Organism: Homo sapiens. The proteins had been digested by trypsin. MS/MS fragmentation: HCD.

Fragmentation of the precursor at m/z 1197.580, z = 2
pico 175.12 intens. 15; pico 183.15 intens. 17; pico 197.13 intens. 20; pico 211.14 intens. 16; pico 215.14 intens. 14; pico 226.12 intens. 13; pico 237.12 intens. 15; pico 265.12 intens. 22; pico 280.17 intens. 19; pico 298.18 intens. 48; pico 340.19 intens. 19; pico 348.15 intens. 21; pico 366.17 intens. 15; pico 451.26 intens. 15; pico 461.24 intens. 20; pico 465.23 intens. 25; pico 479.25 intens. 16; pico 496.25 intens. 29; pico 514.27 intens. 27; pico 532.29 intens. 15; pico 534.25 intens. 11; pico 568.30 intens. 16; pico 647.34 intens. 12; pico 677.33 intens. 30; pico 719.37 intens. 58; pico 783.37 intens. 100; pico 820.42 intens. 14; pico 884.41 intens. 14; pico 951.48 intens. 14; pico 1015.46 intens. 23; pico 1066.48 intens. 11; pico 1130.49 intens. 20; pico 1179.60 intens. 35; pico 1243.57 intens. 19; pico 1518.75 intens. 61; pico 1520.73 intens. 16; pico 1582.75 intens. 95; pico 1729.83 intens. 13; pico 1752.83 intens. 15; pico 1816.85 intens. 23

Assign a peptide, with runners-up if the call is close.
ITTYVSFPLELDMTPFM(ox)ASSK
Est. probability: 0.90

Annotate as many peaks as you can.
[(783.37, "y7"), (884.41, "y8"), (1015.46, "y9"), (1130.49, "y10"), (1243.57, "y11"), (1582.75, "y14"), (1729.83, "y15"), (1816.85, "y16"), (215.14, "b2"), (479.25, "b4"), (719.37, "y7-CH4SO"), (820.42, "y8-CH4SO"), (1066.48, "y10-CH4SO"), (1518.75, "y14-CH4SO"), (197.13, "b2-H2O"), (298.18, "b3-H2O"), (461.24, "b4-H2O"), (647.34, "b6-H2O"), (451.26, "a4"), (183.15, "internal PL-CO"), (211.14, "internal PL"), (237.12, "internal TY-CO"), (265.12, "internal TY"), (340.19, "internal PLE"), (348.15, "internal TTY-H2O"), (366.17, "internal TTY"), (465.23, "internal TTYV"), (568.30, "internal PLELD")]

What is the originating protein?
Ubiquitin carboxyl-terminal hydrolase 22 (USP22, Q9UPT9), residues 422 to 442.